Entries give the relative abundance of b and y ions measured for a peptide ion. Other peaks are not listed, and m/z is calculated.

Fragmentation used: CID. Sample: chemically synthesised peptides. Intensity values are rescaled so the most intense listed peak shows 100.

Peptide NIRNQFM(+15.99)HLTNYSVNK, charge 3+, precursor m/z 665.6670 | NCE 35
224.13 4 y4++
228.13 4 b2
261.16 15 y2
360.22 3 y3
384.24 6 b3
387.21 3 b6++
413.21 2 y7++
447.26 10 y4
498.28 11 b4
529.25 77 b8++
538.28 18 y9++
585.80 83 b9++
610.32 11 y5
611.80 22 y10++
626.34 19 b5
636.32 34 b10++
685.33 8 y11++
693.34 16 b11++
724.36 16 y6
749.36 35 y12++
773.41 19 b6
774.87 36 b12++
806.38 8 y13++
818.39 29 b13++
825.41 100 y7
867.92 43 b14++
884.43 26 y14++
920.44 27 b7
924.94 68 b15++
938.49 31 y8
940.98 6 y15++
1057.50 11 b8
1075.55 17 y9
1170.58 5 b9
1222.59 3 y10
1271.63 1 b10
1497.72 1 y12

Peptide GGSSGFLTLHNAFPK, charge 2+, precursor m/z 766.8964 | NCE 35
244.17 27 y2
289.11 1 b4
346.14 1 b5
391.23 16 y3
462.27 8 y4
464.26 2 y8++
479.24 1 b10++
493.20 4 b6
520.80 3 y9++
576.31 32 y5
594.33 10 y10++
606.29 8 b7
622.84 20 y11++
645.32 3 b13++
666.36 25 y12++
693.84 4 b14++
707.34 7 b8
709.88 17 y13++
713.37 77 y6
738.39 6 y14++
820.42 7 b9
826.46 43 y7
927.50 87 y8
957.48 25 b10
1040.59 55 y9
1071.52 8 b11
1142.56 23 b12
1187.66 10 y10
1244.68 10 y11
1289.63 100 b13
1331.71 2 y12
1386.68 1 b14
1418.74 1 y13

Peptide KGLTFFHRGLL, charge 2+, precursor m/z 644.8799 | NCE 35
186.12 1 b2
245.19 3 y2
274.17 1 b5++
298.19 1 y5++
299.21 4 b3
302.21 1 y3
400.26 6 b4
416.23 2 b7++
445.26 4 y7++
458.31 12 y4
494.28 12 b8++
522.79 7 b9++
547.32 8 b5
552.32 10 y9++
579.33 100 b10++
580.83 54 y10++
595.37 22 y5
694.39 5 b6
742.44 29 y6
831.45 6 b7
889.50 26 y7
987.55 1 b8
990.55 26 y8
1044.57 3 b9
1103.64 3 y9
1157.66 1 b10
1160.66 20 y10

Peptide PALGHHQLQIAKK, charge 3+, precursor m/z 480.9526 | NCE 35
147.11 3 y1
169.10 8 b2
230.17 1 y4++
275.21 2 y2
282.18 3 b3
294.20 1 y5++
307.16 5 b6++
339.20 2 b4
346.24 5 y3
350.74 2 y6++
371.19 13 b7++
414.77 4 y7++
427.74 10 b8++
459.33 13 y4
476.26 8 b5
483.30 2 y8++
491.76 7 b9++
548.31 13 b10++
551.83 9 y9++
580.34 28 y10++
583.83 32 b11++
587.39 6 y5
613.32 6 b6
636.88 100 y11++
647.87 26 b12++
672.40 54 y12++
700.47 11 y6
741.38 2 b7
828.53 5 y7
854.46 1 b8
965.59 3 y8
982.52 1 b9
1095.61 2 b10
1166.64 3 b11

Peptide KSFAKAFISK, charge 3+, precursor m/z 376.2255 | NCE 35
147.11 2 y1
174.12 1 y3++
182.10 1 b3++
216.13 2 b2
234.14 5 y2
247.65 2 y4++
281.67 1 b5++
283.17 7 y5++
317.19 1 b6++
347.22 14 y6++
347.23 14 y3
363.20 1 b3
382.74 4 y7++
390.72 1 b7++
434.24 4 b4
447.27 1 b8++
456.27 18 y8++
494.30 11 y4
499.79 100 y9++
562.33 4 b5
565.33 12 y5
633.37 1 b6
693.43 1 y6
764.47 2 y7
780.44 1 b7
893.52 1 b8
911.53 1 y8